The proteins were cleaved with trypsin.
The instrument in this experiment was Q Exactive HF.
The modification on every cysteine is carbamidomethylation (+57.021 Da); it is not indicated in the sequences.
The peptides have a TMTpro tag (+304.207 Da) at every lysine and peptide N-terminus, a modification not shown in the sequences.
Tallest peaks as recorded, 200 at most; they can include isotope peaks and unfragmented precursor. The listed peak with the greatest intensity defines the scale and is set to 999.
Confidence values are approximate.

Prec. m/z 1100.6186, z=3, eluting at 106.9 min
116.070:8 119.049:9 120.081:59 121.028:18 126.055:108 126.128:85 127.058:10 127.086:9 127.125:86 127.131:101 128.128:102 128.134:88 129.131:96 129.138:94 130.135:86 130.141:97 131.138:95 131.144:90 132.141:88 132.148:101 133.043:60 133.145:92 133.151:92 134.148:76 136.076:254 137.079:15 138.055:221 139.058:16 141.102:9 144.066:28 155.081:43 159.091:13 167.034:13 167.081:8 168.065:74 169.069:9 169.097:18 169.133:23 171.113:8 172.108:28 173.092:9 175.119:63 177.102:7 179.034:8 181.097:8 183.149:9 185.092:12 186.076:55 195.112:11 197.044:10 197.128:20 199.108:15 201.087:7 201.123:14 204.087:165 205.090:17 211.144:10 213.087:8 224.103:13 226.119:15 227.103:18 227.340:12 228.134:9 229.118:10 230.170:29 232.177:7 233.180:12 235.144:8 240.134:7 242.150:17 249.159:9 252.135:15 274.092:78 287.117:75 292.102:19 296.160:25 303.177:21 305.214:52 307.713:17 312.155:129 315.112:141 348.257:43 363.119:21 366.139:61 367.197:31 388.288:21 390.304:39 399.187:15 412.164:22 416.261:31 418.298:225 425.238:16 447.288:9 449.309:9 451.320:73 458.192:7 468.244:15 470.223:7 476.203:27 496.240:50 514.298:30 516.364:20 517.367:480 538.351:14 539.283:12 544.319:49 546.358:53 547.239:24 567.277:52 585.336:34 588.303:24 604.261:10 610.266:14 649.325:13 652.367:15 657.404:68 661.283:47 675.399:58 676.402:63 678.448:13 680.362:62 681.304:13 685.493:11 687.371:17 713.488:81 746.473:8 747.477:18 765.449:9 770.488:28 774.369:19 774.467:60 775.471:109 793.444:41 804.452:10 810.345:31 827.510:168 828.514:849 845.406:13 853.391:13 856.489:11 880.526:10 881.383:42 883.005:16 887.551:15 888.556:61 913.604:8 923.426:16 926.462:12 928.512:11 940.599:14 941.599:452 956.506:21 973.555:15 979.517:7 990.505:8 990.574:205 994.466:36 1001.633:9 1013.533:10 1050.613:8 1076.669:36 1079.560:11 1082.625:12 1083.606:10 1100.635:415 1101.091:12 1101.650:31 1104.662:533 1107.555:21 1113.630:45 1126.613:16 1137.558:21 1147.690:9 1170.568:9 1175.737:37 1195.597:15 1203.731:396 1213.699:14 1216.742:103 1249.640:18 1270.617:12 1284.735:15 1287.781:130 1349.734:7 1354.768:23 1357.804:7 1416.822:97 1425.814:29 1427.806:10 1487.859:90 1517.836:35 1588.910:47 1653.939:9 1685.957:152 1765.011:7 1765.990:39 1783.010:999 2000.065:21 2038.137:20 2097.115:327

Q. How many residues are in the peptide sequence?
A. Residues: 27.

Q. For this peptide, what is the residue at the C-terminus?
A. Arginine, R.

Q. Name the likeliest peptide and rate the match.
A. IVPVDIYVPGCPPTAEALLYGILQLQR - high

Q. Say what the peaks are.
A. 126.128 = tag reporter, 127.086 = int. PG-CO, 127.125 = tag reporter, 127.131 = tag reporter, 128.128 = tag reporter, 128.134 = tag reporter, 129.131 = tag reporter, 129.138 = tag reporter, 130.135 = tag reporter, 130.141 = tag reporter, 131.138 = tag reporter, 131.144 = tag reporter, 132.141 = tag reporter, 132.148 = tag reporter, 133.043 = immonium C(cam), 133.145 = tag reporter, 133.151 = tag reporter, 134.148 = tag reporter, 136.076 = immonium Y, 137.079 = immonium Y 13C, 155.081 = int. PG, 169.133 = int. VP-CO, 171.113 = int. GI, 173.092 = int. TA, 175.119 = y1, 181.097 = int. PT-H2O, 195.112 = int. PP, 197.128 = int. VP, 199.108 = int. PT, 201.087 = int. AE, 201.123 = int. DI-CO, 229.118 = int. DI, 242.150 = int. LQ, 296.160 = int. PPT, 303.177 = y2, 305.214 = tag ion, 312.155 = int. PVD, 315.112 = int. PGC, 367.197 = int. PPTA, 390.304 = a1, 399.187 = int. PTAE, 412.164 = int. PGCP, 416.261 = y3, 418.298 = b1, 425.238 = int. PVDI, 470.223 = int. PTAEA, 496.240 = int. PPTAE, 517.367 = b2, 544.319 = y4, 567.277 = int. PPTAEA, 588.303 = int. PVDIY, 610.266 = int. PGCPPT, 657.404 = y5, 685.493 = a4, 687.371 = int. PVDIYV, 713.488 = b4, 770.488 = y6, 827.510 = y7, 828.514 = b5, 883.005 = y16-H2O^2+, 913.604 = a6, 941.599 = b6, 973.555 = y8-NH3, 990.574 = y8, 1076.669 = a7, 1104.662 = b7, 1175.737 = a8, 1203.731 = b8, 1216.742 = y10, 1287.781 = y11, 1357.804 = b10, 1416.822 = y12, 1487.859 = y13, 1517.836 = b11, 1588.910 = y14, 1685.957 = y15, 1765.011 = y16-H2O, 1765.990 = y16-NH3, 1783.010 = y16, 2000.065 = y18, 2097.115 = y19

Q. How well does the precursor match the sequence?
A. Theoretical m/z = 1100.6181, thus error = +0.5 ppm.

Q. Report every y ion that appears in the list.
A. y1, y2, y3, y4, y5, y6, y7, y8, y10, y11, y12, y13, y14, y15, y16, y18 and y19.